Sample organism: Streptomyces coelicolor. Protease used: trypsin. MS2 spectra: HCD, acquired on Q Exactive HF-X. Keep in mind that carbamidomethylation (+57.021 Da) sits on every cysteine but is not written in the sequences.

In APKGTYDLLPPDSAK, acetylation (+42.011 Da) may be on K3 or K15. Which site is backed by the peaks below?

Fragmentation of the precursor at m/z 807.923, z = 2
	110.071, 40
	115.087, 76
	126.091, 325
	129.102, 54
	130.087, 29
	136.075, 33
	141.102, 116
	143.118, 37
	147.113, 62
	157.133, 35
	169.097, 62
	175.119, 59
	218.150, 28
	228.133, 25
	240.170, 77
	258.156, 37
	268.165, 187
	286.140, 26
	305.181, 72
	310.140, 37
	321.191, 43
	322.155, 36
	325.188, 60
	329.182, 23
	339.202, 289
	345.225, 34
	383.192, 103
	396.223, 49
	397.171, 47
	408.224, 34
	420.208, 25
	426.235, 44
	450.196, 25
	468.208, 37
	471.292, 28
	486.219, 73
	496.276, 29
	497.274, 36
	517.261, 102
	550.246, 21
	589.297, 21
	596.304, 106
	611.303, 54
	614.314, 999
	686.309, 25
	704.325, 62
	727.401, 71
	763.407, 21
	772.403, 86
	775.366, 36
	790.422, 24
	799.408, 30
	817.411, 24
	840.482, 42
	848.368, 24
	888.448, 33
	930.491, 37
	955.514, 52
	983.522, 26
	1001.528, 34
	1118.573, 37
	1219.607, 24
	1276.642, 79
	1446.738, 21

The site is K3, that is, APK(+42.01)GTYDLLPPDSAK. The observation of b3 at 339.202, y5 at 517.261 and y6 at 614.314 is consistent with K3 and inconsistent with K15.

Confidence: 99%
Assignments: K(ac)-NH3 immonium 126.091, y1-H2O 129.102, y1-NH3 130.087, Y immonium 136.075, a2 141.102, K(ac) immonium 143.118, y1 147.113, b2 169.097, y2 218.150, int. K(+42.01)G 228.133, int. PK(+42.01)-CO 240.170, int. PK(+42.01) 268.165, y3 305.181, int. PPD 310.140, b3-H2O 321.191, int. PK(+42.01)G 325.188, int. K(+42.01)GT 329.182, b3 339.202, b4 396.223, int. PPDS 397.171, y4 420.208, int. PK(+42.01)GT 426.235, int. PPDSA 468.208, b5 497.274, y5 517.261, int. PK(+42.01)GTY 589.297, y6-H2O 596.304, y6 614.314, int. PK(+42.01)GTYD 704.325, y7 727.401, y14²⁺ 772.403, b7 775.366, p-NH3²⁺ 799.408, y8 840.482, b8 888.448, y9 955.514, b9-H2O 983.522, b9 1001.528, y10 1118.573, y12 1276.642, y13 1446.738